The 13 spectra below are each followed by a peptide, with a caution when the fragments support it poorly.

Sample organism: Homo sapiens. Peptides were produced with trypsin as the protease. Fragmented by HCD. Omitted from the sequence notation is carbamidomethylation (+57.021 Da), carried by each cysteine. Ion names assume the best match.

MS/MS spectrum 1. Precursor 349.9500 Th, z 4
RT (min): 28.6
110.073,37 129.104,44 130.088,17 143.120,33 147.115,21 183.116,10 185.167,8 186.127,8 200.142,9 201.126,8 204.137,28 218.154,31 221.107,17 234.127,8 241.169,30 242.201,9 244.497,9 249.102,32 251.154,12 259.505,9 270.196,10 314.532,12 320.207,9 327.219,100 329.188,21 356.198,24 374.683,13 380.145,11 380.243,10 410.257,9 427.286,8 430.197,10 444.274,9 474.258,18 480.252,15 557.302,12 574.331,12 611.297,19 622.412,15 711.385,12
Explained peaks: 147.115 y1; 218.154 y2; 574.331 y5; 711.385 y6; 356.198 y6(2+); 270.196 b2; 327.219 b3; 474.258 b4; 129.104 y1-H2O; 130.088 y1-NH3; 200.142 y2-H2O; 201.126 y2-NH3; 329.188 y3-H2O; 557.302 y5-NH3; 410.257 b4-CH4SO; 622.412 b6-CH4SO; 242.201 a2; 251.154 internal-IH; 110.073 H immonium
Likeliest peptide: RIGM[Oxidation]VIHQVEAK (confident, 99%)
Molecular formula: C60H105N19O17S | Taxon: Homo sapiens | Order taken from the database: R1-I2, V5-I6, Q8-E10

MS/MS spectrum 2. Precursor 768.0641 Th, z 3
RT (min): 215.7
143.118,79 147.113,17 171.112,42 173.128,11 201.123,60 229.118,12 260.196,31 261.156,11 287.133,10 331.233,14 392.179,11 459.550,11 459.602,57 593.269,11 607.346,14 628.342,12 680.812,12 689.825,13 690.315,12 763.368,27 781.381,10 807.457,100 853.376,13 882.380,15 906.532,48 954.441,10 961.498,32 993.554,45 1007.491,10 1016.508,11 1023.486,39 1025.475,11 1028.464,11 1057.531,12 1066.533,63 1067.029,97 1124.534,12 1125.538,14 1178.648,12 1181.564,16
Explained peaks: 147.113 y1; 260.196 y2; 331.233 y3; 607.346 y5; 807.457 y7; 906.532 y8; 993.554 y9; 1178.648 y11; 1066.533 y19(2+); 171.112 b2; 763.368 b7; 1023.486 b9; 1124.534 b10; 1181.564 b11; 1007.491 y18-NH3(2+); 1057.531 y19-H2O(2+); 689.825 b13-H2O(2+); 690.315 b13-NH3(2+); 143.118 a2; 173.128 internal-VT-CO; 201.123 internal-VT; 287.133 internal-TGQ; 1067.029 y19(2+)+i; 1125.538 b10+i
Likeliest peptide: AVTGYRDPYTGQSVSLFQ[Deamidated]ALK (confident, 99%)
Molecular formula: C104H160N26O33 | Taxon: Homo sapiens | Order taken from the database: A1-V2, T3-D7, P8-Y9, S15-L16, F17-Q18

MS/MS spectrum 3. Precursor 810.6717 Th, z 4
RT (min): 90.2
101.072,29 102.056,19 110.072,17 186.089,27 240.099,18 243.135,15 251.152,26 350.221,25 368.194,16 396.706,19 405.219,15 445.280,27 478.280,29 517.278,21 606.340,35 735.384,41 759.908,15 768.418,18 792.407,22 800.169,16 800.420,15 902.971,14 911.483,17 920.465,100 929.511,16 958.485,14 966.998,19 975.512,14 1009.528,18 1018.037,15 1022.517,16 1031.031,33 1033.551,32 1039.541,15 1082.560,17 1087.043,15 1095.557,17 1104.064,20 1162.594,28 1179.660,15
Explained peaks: 445.280 y4; 929.511 y8; 1179.660 y10; 911.483 y15(2+); 975.512 y16(2+); 1039.541 y17(2+); 1104.064 y18(2+); 251.152 b2; 350.221 b3; 478.280 b4; 606.340 b5; 735.384 b6; 368.194 b6(2+); 792.407 b7; 396.706 b7(2+); 920.465 b8; 1033.551 b9; 517.278 b9(2+); 1162.594 b10; 759.908 y13-H2O(2+); 902.971 y15-NH3(2+); 966.998 y16-NH3(2+); 1031.031 y17-NH3(2+); 1095.557 y18-NH3(2+); 186.089 internal-GQ; 243.135 internal-LE; 101.072 Q immonium; 102.056 E immonium; 110.072 H immonium
Likeliest peptide: HLVQQEGQLEQQERQ[Deamidated]VEHLEQQVGQLK (leaning, 65%); or HLVQQEGQLEQQ[Deamidated]ERQVEHLEQQVGQLK (doubtful, 20%); or HLVQQEGQLEQQER[Deamidated]QVEHLEQQVGQLK (doubtful, 5%)
Taxon: Homo sapiens

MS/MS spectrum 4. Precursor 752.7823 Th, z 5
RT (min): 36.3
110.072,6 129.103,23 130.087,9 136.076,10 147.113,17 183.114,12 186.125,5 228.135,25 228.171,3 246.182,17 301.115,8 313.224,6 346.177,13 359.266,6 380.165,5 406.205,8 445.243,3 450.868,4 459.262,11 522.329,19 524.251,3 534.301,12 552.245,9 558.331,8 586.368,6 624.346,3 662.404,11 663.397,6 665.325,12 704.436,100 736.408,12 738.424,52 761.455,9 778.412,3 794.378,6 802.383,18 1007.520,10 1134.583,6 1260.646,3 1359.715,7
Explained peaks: 406.205 y4; 534.301 y5; 662.404 y6; 761.455 y7; 1007.520 y18(2+); 228.135 b3; 1134.583 b11; 110.072 H immonium
Likeliest peptide: AGVLADDHLIEVNGENVEDASHEEVVEKVKKSGSR (tentative, 60%); or other (tentative, 40%)

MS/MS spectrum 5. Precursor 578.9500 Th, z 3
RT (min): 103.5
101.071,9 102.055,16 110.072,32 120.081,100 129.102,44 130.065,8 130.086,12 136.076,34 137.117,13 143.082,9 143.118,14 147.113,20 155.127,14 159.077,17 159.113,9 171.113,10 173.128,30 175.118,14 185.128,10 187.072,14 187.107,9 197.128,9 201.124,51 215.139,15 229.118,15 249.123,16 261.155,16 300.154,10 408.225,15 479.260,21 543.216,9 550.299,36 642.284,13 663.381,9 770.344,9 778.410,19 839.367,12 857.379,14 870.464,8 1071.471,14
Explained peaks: 147.113 y1; 261.155 y2; 408.225 y3; 479.260 y4; 550.299 y5; 663.381 y6; 778.410 y7; 543.216 b4; 642.284 b5; 770.344 b6; 857.379 b7; 1071.471 b9; 129.102 y1-H2O; 130.086 y1-NH3; 839.367 b7-H2O; 249.123 a2; 143.082 internal-AA; 159.113 internal-SV-CO; 185.128 internal-IA; 187.107 internal-SV; 201.124 internal-DI-CO; 229.118 internal-DI; 300.154 internal-DIA; 101.071 Q immonium; 102.055 E immonium; 110.072 H immonium; 120.081 F immonium
Likeliest peptide: FEEHVQSVDIAAFNK with an M+1 precursor (fairly confident, 90%)
Molecular formula: C78H116N20O25 | Taxon: Homo sapiens | Order taken from the database: F1-H4

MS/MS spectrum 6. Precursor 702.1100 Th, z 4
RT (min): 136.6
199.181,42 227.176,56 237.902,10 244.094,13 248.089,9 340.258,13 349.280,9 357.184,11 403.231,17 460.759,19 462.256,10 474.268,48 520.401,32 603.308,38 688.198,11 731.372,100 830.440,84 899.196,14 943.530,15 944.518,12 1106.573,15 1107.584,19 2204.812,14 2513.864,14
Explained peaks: 403.231 y3; 474.268 y4; 603.308 y5; 731.372 y6; 830.440 y7; 943.530 y8; 227.176 b2; 340.258 b3; 357.184 y6-H2O(2+); 199.181 a2; 244.094 internal-EN
Likeliest peptide: ILLLDEATSALDAENEYLVQEALDR with an M+1 precursor (leaning, 80%); or ILLLDEATSALDAEN[Deamidated]EYLVQEALDR (doubtful, 5%)
Taxon: Homo sapiens

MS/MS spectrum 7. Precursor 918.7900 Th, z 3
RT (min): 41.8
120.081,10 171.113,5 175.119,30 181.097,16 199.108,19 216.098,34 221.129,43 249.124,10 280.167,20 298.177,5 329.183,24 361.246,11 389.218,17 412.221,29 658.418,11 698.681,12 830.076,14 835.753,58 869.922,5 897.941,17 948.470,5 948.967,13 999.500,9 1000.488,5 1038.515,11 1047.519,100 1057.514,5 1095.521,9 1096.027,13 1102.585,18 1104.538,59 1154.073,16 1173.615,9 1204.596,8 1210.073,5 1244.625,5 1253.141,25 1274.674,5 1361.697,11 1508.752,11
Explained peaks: 175.119 y1; 389.218 y3; 897.941 y17(2+); 948.470 y18(2+); 1047.519 y20(2+); 1104.538 y21(2+); 1154.073 y22(2+); 1204.596 y23(2+); 835.753 y24(3+); 249.124 b2; 1244.625 b12; 1038.515 y20-H2O(2+); 1095.521 y21-H2O(2+); 1096.027 y21-NH3(2+); 221.129 a2; 171.113 internal-IG; 181.097 internal-PT-H2O; 199.108 internal-PT; 280.167 internal-PTV-H2O; 298.177 internal-PTV; 412.221 internal-PTVN; 120.081 F immonium; 948.967 y18(2+)+i
Likeliest peptide: TFPTVNPTTGEVIGHVAEGDRADVDR with an M+1 precursor (fairly confident, 90%)
Molecular formula: C117H185N35O42 | Taxon: Homo sapiens | Order taken from the database: T1-F2, P7-T8, G10-V12, I13-D23, V24-D25

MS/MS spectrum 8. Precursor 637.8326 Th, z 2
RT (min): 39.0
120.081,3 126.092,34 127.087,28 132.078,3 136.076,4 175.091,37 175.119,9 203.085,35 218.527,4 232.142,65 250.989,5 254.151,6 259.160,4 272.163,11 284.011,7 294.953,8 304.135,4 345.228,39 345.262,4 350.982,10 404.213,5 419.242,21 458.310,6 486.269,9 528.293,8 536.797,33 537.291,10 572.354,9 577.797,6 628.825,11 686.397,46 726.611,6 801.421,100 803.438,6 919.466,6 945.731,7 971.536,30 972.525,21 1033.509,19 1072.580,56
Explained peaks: 175.119 y1; 232.142 y2; 345.228 y3; 458.310 y4; 572.354 y5; 686.397 y6; 801.421 y7; 971.536 y8; 486.269 y8(2+); 1072.580 y9; 536.797 y9(2+); 203.085 b2; 304.135 b3; 175.091 a2; 628.825 p-H2O(2+); 254.151 internal-TK[Acetyl]-H2O; 272.163 internal-TK[Acetyl]; 126.092 K(ac)-NH3 immonium
Likeliest peptide: AMTK[Acetyl]DNNLLGR (confident, 99%)
Molecular formula: C52H91N17O18S | Order taken from the database: A1-M2

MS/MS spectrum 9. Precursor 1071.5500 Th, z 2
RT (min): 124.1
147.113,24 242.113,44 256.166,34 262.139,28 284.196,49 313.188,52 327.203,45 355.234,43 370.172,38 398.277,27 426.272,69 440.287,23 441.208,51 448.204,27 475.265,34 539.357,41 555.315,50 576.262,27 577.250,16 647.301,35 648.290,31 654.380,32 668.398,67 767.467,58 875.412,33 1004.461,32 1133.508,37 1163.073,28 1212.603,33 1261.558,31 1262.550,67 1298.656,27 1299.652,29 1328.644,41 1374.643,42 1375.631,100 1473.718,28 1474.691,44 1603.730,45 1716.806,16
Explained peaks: 147.113 y1; 262.139 y2; 448.204 y4; 577.250 y5; 648.290 y6; 875.412 y8; 1004.461 y9; 1133.508 y10; 1262.550 y11; 1375.631 y12; 1474.691 y13; 1603.730 y14; 1716.806 y15; 284.196 b3; 355.234 b4; 426.272 b5; 539.357 b6; 668.398 b7; 767.467 b8; 398.277 a5; 256.166 internal-AIA; 327.203 internal-AIAA
Likeliest peptide: VAIAALEVLEEENLAEN[Deamidated]ADK (fairly confident, 85%); or VAIAALEVLEEEN[Deamidated]LAENADK (doubtful, 15%)
Molecular formula: C92H152N22O36 | Taxon: Homo sapiens | Order taken from the database: V1-I3, N13-L14, N17-A18

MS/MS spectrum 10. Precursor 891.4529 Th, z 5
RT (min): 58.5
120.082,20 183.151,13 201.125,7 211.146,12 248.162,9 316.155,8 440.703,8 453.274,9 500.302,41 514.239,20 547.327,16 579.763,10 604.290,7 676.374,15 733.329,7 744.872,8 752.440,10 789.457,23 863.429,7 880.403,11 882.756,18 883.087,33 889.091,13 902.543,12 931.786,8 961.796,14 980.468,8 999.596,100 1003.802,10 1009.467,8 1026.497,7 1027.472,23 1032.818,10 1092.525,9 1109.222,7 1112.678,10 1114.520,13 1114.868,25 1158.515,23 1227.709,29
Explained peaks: 248.162 y2; 547.327 y4; 676.374 y5; 789.457 y6; 902.543 y7; 999.596 y8; 500.302 y8(2+); 1112.678 y9; 1227.709 y10; 604.290 b5; 733.329 b6; 880.403 b7; 440.703 b7(2+); 1027.472 b8; 514.239 b8(2+); 1158.515 b9; 579.763 b9(2+); 980.468 b26(3+); 1009.467 b27(3+); 1114.520 b30(3+); 183.151 internal-LP-CO; 201.125 internal-LS; 211.146 internal-LP; 316.155 internal-VDT; 453.274 internal-PLLE; 752.440 internal-PLLEWL; 120.082 F immonium
Likeliest peptide: ELSHHEFFMPGLVDTHIHASQYSFAGSSIDLPLLEWLTK (fairly confident, 90%)
Molecular formula: C206H302N50O59S | Taxon: Homo sapiens | Order taken from the database: E1-H5, P10-G26, S28-I29, W36-L37, T38-K39

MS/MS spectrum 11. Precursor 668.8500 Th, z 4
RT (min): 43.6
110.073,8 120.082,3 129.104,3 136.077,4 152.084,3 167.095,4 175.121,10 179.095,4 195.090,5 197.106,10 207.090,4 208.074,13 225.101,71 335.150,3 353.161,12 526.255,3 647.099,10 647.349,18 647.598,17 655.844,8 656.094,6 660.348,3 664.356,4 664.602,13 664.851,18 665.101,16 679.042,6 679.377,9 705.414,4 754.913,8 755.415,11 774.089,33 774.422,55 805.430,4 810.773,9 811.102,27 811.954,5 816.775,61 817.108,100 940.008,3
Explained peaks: 175.121 y1; 754.913 y12(2+); 940.008 y15(2+); 679.042 y16(3+); 774.089 y19(3+); 816.775 y20(3+); 647.099 y21(4+); 225.101 b2; 353.161 b3; 526.255 b9(2+); 207.090 b2-H2O; 335.150 b3-H2O; 197.106 a2; 664.356 p-H2O(4+); 664.602 p-NH3(4+); 110.073 H immonium; 120.082 F immonium; 136.077 Y immonium; 647.349 y21(4+)+i; 647.598 y21(4+)+2i; 664.851 p-NH3(4+)+i; 665.101 p-NH3(4+)+2i; 679.377 y16(3+)+i; 755.415 y12(2+)+i; 774.422 y19(3+)+i; 817.108 y20(3+)+i
Likeliest peptide: SHQGLDRQELSFAARSFYYKLR (fairly confident, 90%)
Molecular formula: C120H182N36O34 | Taxon: Homo sapiens | Order taken from the database: G4-D6, Q8-E9, S11-L21

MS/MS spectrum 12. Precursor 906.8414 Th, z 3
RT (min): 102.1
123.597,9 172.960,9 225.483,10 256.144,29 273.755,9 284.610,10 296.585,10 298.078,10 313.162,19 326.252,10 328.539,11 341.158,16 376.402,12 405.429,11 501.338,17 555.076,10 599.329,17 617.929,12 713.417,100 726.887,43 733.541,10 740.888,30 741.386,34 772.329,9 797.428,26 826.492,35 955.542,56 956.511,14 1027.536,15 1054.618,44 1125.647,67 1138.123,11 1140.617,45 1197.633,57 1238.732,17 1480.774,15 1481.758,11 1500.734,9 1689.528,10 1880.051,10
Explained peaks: 501.338 y4; 713.417 y6; 955.542 y8; 1054.618 y9; 1125.647 y10; 1238.732 y11; 1027.536 b10; 1140.617 b11; 1197.633 b12; 599.329 b12(2+); 1480.774 b14; 740.888 b14(2+); 797.428 b15(2+); 341.158 internal-GPW; 741.386 b14(2+)+i
Likeliest peptide: FGLAHLM[Oxidation]ALGLGPWLAVEIPDLIQK (fairly confident, 90%)
Molecular formula: C129H204N30O32S | Taxon: Homo sapiens | Order taken from the database: F1-G10, P13-W14, E18-I19, P20-D21, L22-K25

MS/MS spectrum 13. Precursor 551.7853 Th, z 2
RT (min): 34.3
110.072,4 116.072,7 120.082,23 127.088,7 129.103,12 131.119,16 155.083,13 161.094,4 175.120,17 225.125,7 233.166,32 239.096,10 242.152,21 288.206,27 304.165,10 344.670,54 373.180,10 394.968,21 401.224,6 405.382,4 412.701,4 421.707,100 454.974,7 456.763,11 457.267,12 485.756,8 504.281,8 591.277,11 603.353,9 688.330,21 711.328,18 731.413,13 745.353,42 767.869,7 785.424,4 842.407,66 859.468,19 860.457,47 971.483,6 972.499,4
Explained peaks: 175.120 y1; 288.206 y2; 504.281 y4; 603.353 y5; 731.413 y6; 860.457 y7; 242.152 b2; 971.483 y8-NH3; 485.756 y8-H2O(2+); 225.125 b2-NH3
Likeliest peptide: LQEQVTDLR with an M+1 precursor (fairly confident, 90%)
Molecular formula: C46H80N14O17 | Taxon: Homo sapiens | Order taken from the database: L1-Q2, T6-D7
Probable second peptide in the scan: FLPGPGTEER, 2+, precursor 551.78. Ions: 304.165 y2; 591.277 y5; 688.330 y6; 745.353 y7; 842.407 y8